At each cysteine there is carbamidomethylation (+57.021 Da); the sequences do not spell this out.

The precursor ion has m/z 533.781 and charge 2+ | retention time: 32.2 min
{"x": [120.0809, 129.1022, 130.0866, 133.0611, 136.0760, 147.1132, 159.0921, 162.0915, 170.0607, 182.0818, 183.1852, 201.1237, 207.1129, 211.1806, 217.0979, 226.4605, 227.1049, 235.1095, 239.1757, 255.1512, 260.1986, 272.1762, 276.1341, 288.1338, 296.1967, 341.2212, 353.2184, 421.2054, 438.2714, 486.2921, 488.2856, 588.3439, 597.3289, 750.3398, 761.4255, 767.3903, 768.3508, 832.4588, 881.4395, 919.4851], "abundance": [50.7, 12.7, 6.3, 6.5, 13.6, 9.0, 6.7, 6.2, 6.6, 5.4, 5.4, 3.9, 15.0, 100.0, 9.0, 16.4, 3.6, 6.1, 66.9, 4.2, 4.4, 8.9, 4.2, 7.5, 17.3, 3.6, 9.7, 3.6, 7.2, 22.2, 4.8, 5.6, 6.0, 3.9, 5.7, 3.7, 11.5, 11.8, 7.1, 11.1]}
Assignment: FSAFQPEIK [secure]
Molecular formula: C51H75N11O14 | Calculated mass: 1065.5495 Da | Backbone bonds with an ion: 6 of 8 | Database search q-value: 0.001 | Precursor neutral mass: 1065.547 Da | Order not fixed by the main ion series: F4-Q5, P6-E7
Peak annotations: 147.11 -> y1, 260.20 -> y2, 486.29 -> y4, 761.43 -> y6, 832.46 -> y7, 919.49 -> y8, 235.11 -> b2, 129.10 -> y1-H2O, 130.09 -> y1-NH3, 597.33 -> y5-NH3, 217.10 -> b2-H2O, 288.13 -> b3-H2O, 207.11 -> a2, 120.08 -> immonium F

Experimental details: Proteins were subjected to digestion with trypsin. These are HCD spectra acquired on orbitrap.